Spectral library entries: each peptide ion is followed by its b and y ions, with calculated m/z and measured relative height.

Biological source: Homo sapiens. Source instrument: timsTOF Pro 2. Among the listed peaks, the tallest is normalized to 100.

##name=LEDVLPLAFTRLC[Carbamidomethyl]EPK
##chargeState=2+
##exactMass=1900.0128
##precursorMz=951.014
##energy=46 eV
# m/z	intensidade	atribuição
243.134	100	b2
358.161	71	b3
457.229	49	b4
570.313	41	b5
780.450	43	b7
903.472	47	y7
1050.540	50	y8
1121.577	56	y9
1331.714	44	y11
1444.798	24	y12
1657.862	8	b14
1658.893	7	y14
$$$$

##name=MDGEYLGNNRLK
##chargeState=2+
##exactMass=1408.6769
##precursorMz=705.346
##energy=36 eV
# m/z	intensidade	atribuição
433.139	56	b4
644.384	55	y5
701.405	82	y6
709.286	20	b6
814.489	42	y7
977.553	31	y8
1163.617	100	y10
$$$$

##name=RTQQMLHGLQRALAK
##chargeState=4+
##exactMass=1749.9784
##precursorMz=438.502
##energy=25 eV
# m/z	intensidade	atribuição
257.640	45	b4^2
258.156	28	b2
386.215	37	b3
402.271	24	y4
428.772	56	y8^2
448.232	33	b7^2
497.301	100	y9^2
514.273	61	b4
533.285	45	b9^2
553.843	25	y10^2
597.314	38	b10^2
619.364	8	y11^2
645.314	32	b5
675.365	50	b11^2
686.431	39	y6
710.883	41	b12^2
747.422	23	y13^2
758.398	40	b6
799.515	36	y7
856.536	92	y8
895.457	12	b7
993.595	28	y9
1065.562	3	b9
1106.679	32	y10
$$$$

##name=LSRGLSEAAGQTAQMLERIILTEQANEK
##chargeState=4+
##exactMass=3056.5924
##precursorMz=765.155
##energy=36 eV
# m/z	intensidade	atribuição
357.224	56	b3
390.198	34	y3
443.243	100	b9^2
471.754	71	b10^2
527.330	40	b5
535.783	63	b11^2
586.307	66	b12^2
589.294	48	y5
657.872	65	y11^2
685.855	48	b14^2
718.337	96	y6
722.394	50	y12^2
743.405	58	b7
751.375	6	b15^2
778.936	94	y13^2
807.917	65	b16^2
814.442	91	b8
819.384	23	y7
844.456	46	y14^2
885.479	73	b9
908.485	47	y15^2
932.468	49	y8
942.500	61	b10
944.004	66	y16^2
950.489	85	b18^2
994.528	65	y17^2
1007.031	92	b19^2
1045.552	33	y9
1063.573	26	b20^2
1070.559	49	b11
1087.068	58	y19^2
1122.586	35	y20^2
1158.636	49	y10
1170.639	33	b22^2
1235.160	39	b23^2
$$$$

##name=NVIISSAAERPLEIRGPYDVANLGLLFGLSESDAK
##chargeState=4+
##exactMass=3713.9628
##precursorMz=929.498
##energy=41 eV
# m/z	intensidade	atribuição
218.150	21	y2
327.203	28	b3
333.177	56	y3
420.209	30	y4
440.287	36	b4
477.232	41	y9^2
521.288	30	b10^2
533.774	47	y10^2
549.251	27	y5
590.316	36	y11^2
636.284	23	y6
685.388	4	b7
690.878	9	b13^2
749.368	37	y7
756.425	31	b8
806.389	100	y8
953.457	78	y9
956.489	12	y18^2
984.039	42	b18^2
1041.553	36	b19^2
1041.569	35	b10
1066.542	26	y10
1091.087	20	b20^2
1126.605	44	b21^2
1179.626	14	y11
1183.627	13	b22^2
1232.640	21	y23^2
1236.647	44	y12
1240.169	21	b23^2
1251.706	30	b12
1268.680	31	b24^2
1325.222	3	b25^2
1349.731	39	y13
1381.764	26	b26^2
1455.298	18	b27^2
$$$$

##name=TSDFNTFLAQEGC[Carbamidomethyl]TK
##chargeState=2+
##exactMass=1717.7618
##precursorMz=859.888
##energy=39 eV
# m/z	intensidade	atribuição
304.114	47	b3
408.191	48	y3
451.182	46	b4
465.213	53	y4
565.225	28	b5
594.255	29	y5
666.273	57	b6
722.314	53	y6
793.351	100	y7
813.341	50	b7
906.435	41	y8
926.425	41	b8
997.463	15	b9
1053.503	43	y9
1125.521	43	b10
1154.551	65	y10
1254.564	22	b11
1268.594	41	y11
1415.662	40	y12
1530.689	32	y13
1572.663	35	b14
$$$$

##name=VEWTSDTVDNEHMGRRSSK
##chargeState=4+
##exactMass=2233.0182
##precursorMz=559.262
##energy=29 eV
# m/z	intensidade	atribuição
229.118	9	b2
411.224	21	y7^2
415.198	55	b3
479.754	60	y8^2
601.296	57	y10^2
658.810	100	y11^2
708.344	39	y12^2
718.304	10	b6
758.868	34	y13^2
816.381	43	y14^2
819.352	23	b7
859.897	55	y15^2
910.421	45	y16^2
957.432	46	b16^2
$$$$

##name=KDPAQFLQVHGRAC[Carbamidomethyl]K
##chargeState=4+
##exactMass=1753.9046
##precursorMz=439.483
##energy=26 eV
# m/z	intensidade	atribuição
341.182	59	b3
344.177	77	b6^2
364.685	88	y6^2
378.181	46	y3
412.219	58	b4
414.219	81	y7^2
478.248	82	y8^2
534.790	76	y9^2
540.278	16	b5
591.303	38	y5
608.324	65	y10^2
687.346	51	b6
707.872	73	y12^2
728.362	100	y6
827.430	45	y7
955.489	52	y8
1068.573	66	y9
$$$$

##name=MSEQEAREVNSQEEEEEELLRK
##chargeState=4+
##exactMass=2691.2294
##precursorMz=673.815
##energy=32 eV
# m/z	intensidade	atribuição
219.080	89	b2
303.214	69	y2
348.122	73	b3
416.298	65	y3
481.206	100	b8^2
529.382	73	y4
530.740	53	b9^2
587.801	88	y9^2
631.278	47	b11^2
652.322	74	y10^2
658.425	83	y5
676.261	20	b6
759.868	58	y12^2
787.467	62	y6
816.889	49	y13^2
832.362	91	b7
916.510	47	y7
930.945	60	y15^2
961.404	53	b8
1045.552	15	y8
1109.035	72	y18^2
1173.064	37	y19^2
1174.595	53	y9
1303.638	32	y10
$$$$

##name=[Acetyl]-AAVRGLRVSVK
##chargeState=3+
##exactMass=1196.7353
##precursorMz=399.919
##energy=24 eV
# m/z	intensidade	atribuição
383.738	28	b7^2
432.282	18	y4
433.272	39	b8^2
457.798	26	y8^2
476.788	100	b9^2
497.283	26	b5
507.333	21	y9^2
526.322	91	b10^2
542.851	87	y10^2
588.383	21	y5
701.467	13	y6
758.488	33	y7
865.537	28	b8
952.569	11	b9
$$$$

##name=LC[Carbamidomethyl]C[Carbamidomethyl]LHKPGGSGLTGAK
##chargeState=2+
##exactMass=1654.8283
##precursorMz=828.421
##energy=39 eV
# m/z	intensidade	atribuição
274.122	81	b2
275.171	70	y3
376.219	75	y4
434.153	72	b3
489.303	87	y5
547.237	44	b4
684.296	100	b5
812.391	39	b6
844.452	84	y10
972.547	39	y11
1109.606	28	y12
1222.690	63	y13
1381.672	49	b13
1382.721	23	y14
$$$$